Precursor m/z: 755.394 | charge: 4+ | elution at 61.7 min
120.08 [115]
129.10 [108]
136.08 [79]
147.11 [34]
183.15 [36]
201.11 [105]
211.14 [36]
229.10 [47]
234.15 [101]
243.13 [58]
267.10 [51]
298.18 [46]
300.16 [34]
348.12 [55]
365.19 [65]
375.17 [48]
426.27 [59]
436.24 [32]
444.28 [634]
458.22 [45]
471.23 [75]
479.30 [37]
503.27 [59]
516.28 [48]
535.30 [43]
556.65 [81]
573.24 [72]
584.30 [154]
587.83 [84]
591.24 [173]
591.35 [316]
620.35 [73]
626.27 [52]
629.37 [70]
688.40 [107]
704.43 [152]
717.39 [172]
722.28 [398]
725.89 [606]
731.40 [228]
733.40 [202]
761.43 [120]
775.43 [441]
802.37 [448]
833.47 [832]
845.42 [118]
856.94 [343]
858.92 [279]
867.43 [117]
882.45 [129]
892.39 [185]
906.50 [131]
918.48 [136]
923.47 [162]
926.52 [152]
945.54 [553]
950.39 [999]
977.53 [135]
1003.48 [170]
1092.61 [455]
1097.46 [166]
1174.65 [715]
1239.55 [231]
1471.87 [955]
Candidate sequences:
#1 KDMTDMLDFAALHNIKPMIELFPLSK [0.99]
Modifications: none | Monoisotopic mass: 3017.5428 Da | Intensity explained: 51%
Ion assignments:
| m/z | ion |
|---|---|
| 120.08 | F immonium |
| 129.10 | y1-H2O |
| 147.11 | y1 |
| 183.15 | PL-CO internal |
| 211.14 | PL internal |
| 229.10 | PM internal |
| 234.15 | y2 |
| 243.13 | IE internal |
| 298.18 | PLS internal |
| 348.12 | DMT internal |
| 365.19 | LHN internal |
| 375.17 | b3 |
| 426.27 | y4-H2O |
| 444.28 | y4 |
| 471.23 | PMIE internal |
| 573.24 | b5-H2O |
| 587.83 | y10++ |
| 591.24 | b5 |
| 591.35 | y5 |
| 704.43 | y6 |
| 722.28 | b6 |
| 802.37 | b14++ |
| 833.47 | y7 |
| 950.39 | b8 |
| 1092.61 | y19++ |
| 1097.46 | b9 |
| 1174.65 | y10 |
| 1239.55 | b11 |

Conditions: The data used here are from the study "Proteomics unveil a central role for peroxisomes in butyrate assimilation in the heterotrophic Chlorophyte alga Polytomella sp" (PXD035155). Taxon: Polytomella sp. SAG 198.80. Sample details: strain: SAG 198.80; material: cells; medium: HBP medium with butyrate (1 gC/L); time: exponential growth phase. The peptides come from proteins digested with trypsin. Measurements were performed with Q Exactive HF as the instrument.